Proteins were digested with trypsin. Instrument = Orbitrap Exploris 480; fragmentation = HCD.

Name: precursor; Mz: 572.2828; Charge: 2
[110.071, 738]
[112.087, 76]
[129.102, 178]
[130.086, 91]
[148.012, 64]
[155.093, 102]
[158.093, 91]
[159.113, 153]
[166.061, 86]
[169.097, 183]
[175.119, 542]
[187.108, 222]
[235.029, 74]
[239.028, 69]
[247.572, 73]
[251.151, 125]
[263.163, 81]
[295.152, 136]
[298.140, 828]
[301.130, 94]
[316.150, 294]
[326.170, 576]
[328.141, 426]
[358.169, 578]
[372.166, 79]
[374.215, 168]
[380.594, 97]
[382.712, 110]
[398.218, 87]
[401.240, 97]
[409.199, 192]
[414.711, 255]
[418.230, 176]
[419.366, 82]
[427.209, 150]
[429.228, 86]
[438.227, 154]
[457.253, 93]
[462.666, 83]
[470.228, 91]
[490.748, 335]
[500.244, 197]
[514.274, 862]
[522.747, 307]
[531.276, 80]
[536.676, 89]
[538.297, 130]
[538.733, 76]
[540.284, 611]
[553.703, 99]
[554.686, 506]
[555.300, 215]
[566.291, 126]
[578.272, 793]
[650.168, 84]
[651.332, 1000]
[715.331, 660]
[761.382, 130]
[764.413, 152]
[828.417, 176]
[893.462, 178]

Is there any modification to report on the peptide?
Yes, modified as follows: oxidation on M7.

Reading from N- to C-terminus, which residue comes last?
Arginine, written R.

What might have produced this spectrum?
VSEIHGM(+15.99)AQR
Conf.: secure

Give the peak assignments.
immonium H	110.071
immonium R-NH3	112.087
y1-NH3	158.093
a2	159.113
b2-H2O	169.097
y1	175.119
b2	187.108
int. IH	251.151
b3-H2O	298.140
b3	316.150
y6-CH4SO 2+	326.170
y6 2+	358.169
y3	374.215
y7-CH4SO 2+	382.712
y7 2+	414.711
y4-CH4SO	457.253
y8-H2O 2+	470.228
y9-CH4SO 2+	490.748
y5-CH4SO	514.274
y9 2+	522.747
a5	538.297
p-CH4SO 2+	540.284
b5	566.291
y5	578.272
y6-CH4SO	651.332
y6	715.331
y7-CH4SO	764.413
y7	828.417
y8-CH4SO	893.462

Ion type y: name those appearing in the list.
y1, y3, y5, y6, y7 and y9.